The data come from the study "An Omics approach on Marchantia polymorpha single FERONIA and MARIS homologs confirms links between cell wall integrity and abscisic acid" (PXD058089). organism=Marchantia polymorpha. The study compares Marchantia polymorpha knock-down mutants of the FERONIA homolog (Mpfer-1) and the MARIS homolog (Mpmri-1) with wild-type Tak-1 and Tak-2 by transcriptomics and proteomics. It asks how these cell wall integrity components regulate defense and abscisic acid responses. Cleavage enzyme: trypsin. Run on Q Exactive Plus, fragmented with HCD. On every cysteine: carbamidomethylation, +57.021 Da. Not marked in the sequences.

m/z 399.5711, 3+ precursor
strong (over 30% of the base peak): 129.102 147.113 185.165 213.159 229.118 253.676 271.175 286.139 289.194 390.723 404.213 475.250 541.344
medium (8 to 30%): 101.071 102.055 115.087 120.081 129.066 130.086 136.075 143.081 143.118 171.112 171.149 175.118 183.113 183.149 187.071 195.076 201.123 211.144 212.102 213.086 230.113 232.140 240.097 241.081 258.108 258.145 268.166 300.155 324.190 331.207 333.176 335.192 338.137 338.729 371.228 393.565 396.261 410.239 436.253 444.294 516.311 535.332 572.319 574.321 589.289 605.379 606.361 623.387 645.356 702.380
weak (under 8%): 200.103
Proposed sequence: QVKPVAVAAGEK [high, 99%]
Modifications: none; Monoisotopic mass: 1195.6925 Da; Matched intensity: 36%; Backbone bonds with an ion: 6 of 11; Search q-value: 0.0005; Measured neutral mass: 1195.691 Da; Residues the ladder does not order: Q1-V5, G10-E11
What each peak is:
- a(1), 101.07
- imm E, 102.06
- y(1)-18, 129.10
- y(1)-17, 130.09
- y(1), 147.11
- internal AAG, 200.10
- internal AGE-18, 240.10
- internal AGE, 258.11
- y(2)-18, 258.15
- b(5)-17^2, 268.17
- y(3), 333.18
- parent-18^3, 393.57
- internal KPVA, 396.26
- y(4), 404.21
- b(4)-17, 436.25
- y(5), 475.25
- y(6), 574.32
- b(6)-18, 605.38
- b(6)-17, 606.36
- b(6), 623.39
- y(7), 645.36